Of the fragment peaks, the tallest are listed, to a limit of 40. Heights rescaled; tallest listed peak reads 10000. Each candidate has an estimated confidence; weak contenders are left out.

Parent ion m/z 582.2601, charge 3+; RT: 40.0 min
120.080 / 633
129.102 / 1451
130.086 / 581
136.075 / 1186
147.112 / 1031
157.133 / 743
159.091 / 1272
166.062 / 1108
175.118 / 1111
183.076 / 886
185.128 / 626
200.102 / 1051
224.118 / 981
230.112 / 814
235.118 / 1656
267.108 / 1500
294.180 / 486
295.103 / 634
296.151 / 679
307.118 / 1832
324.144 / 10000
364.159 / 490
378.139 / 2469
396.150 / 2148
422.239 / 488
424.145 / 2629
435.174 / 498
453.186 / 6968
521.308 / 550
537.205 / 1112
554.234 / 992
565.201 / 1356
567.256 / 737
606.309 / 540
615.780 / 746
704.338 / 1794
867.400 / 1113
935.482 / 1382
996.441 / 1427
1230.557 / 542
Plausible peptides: {"AQWEPHEYPATMER": 0.99}
PTMs: none; Theoretical neutral mass: 1743.7675 Da; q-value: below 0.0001; Protein: WD repeat-containing protein 81 (Wdr81, Q5ND34); Protein positions: 467-480; Species: Mus musculus; Neutral mass: 1743.758 Da; Residues the ladder does not order: A1-Q2, W3-E4, P9-E13
Peak labels:
175.118	y1+
704.338	y6+
867.400	y7+
996.441	y8+
567.256	y9++
1230.557	y10+
615.780	y10++
200.102	b2+
183.076	b2-NH3+
364.159	int. EPH
136.075	imm. Y
159.091	imm. W

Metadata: Sampled organism(s): Mus musculus. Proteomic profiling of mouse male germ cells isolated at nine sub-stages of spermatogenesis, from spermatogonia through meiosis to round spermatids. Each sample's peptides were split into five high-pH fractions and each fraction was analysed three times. Sample details: material: male germ cells; fraction: fraction 1. The proteins were cleaved with trypsin. Measured on Q Exactive HF (HCD).